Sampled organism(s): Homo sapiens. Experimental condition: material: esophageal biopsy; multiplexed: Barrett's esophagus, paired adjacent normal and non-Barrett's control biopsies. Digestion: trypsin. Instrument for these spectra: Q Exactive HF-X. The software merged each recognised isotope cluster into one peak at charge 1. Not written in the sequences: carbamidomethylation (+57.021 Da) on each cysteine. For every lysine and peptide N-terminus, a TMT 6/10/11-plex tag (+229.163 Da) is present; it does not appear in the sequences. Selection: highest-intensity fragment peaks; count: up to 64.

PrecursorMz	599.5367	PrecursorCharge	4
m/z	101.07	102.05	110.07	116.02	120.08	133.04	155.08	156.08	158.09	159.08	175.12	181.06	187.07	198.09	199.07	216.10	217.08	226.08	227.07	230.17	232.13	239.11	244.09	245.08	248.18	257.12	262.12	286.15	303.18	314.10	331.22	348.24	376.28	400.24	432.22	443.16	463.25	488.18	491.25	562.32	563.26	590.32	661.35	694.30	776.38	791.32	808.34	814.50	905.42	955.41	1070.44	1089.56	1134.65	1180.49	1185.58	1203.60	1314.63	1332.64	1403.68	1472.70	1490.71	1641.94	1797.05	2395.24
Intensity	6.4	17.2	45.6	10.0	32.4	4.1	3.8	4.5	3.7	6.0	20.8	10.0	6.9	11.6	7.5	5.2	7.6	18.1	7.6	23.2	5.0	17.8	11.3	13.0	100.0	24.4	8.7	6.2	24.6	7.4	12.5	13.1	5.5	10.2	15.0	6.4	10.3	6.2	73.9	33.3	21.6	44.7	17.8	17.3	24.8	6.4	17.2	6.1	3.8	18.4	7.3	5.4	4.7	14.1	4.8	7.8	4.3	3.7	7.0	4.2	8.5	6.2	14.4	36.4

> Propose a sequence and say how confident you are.
TCVADESAENCDKSLHT
Probability correct: 99%

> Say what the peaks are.
y2 at 257.12, y5 at 814.50, y7 at 1089.56, y8 at 1203.60, y9 at 1332.64, y10 at 1403.68, y11 at 1490.71, b1 at 331.22, b2 at 491.25, b3 at 590.32, b4 at 661.35, b5 at 776.38, b6 at 905.42, y1-H2O at 102.05, y2-H2O at 239.11, y8-H2O at 1185.58, y9-H2O at 1314.63, y11-H2O at 1472.70, a2 at 463.25, a3 at 562.32, Imm-H at 110.07, Imm-C(cam) at 133.04, cleaved tag at 230.17

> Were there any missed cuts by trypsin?
1 found, after K13.

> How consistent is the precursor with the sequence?
Against the calculated m/z of 599.5372, the error is -0.8 ppm.